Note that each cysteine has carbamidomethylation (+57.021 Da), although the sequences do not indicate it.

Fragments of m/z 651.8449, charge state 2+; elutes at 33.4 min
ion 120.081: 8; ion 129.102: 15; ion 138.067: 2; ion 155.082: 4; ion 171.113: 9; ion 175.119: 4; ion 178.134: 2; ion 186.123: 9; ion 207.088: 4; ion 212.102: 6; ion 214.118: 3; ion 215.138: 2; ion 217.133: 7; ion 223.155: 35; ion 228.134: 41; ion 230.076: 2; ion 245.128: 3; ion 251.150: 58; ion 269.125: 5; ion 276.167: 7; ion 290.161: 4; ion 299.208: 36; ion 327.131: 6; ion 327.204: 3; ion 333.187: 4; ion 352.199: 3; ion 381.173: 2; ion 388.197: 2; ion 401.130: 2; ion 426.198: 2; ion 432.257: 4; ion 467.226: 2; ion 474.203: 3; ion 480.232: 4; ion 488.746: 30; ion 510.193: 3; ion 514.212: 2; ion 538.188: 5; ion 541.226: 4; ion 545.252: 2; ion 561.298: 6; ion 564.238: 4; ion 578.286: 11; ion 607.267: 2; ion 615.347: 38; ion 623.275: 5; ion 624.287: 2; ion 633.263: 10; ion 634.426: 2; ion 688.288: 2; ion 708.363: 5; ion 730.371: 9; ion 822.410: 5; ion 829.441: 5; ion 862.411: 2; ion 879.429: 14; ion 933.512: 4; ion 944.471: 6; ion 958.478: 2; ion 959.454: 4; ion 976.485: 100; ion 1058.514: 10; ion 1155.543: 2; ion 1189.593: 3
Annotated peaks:
175.12 → y1 +R
333.19 → y3 +SA
432.26 → y4 +V
561.30 → y5 +E
708.36 → y6 +F
822.41 → y7 +N
879.43 → y8 +G
976.49 → y9 +P
488.75 → y9(2+)
1189.59 → y12 +GGV
171.11 → b2 +IG
228.13 → b3 +G
327.20 → b4 +V
862.41 → y8-17
958.48 → y9-18
959.45 → y9-17
480.23 → y9-17(2+)
299.21 → a4
155.08 → internal PG
214.12 → internal GGV
269.13 → internal PGN
120.08 → imm F
First choice: IGGVPGNFEVSAR
Estimated probability: 99%
Elemental formula: C57H91N17O18
Monoisotopic mass: 1301.6728 Da
Share of listed intensity explained: 49%
Bond coverage: 11 of 12
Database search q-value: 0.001
Cleavage: one end was not made by the enzyme
Residues whose order the peaks leave open: S11-A12

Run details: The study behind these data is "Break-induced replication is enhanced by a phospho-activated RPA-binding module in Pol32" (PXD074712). Organisms in this study: Escherichia coli and Saccharomyces cerevisiae. Sample conditions: material: recombinant Trx-Pol32 RBM (aa 248-264) fusion protein expressed in E. coli; treatment: in vitro kinase reaction with TAP-tagged Cdc5. The protease used was trypsin. Spectra from Orbitrap Exploris 480, fragmentation method HCD.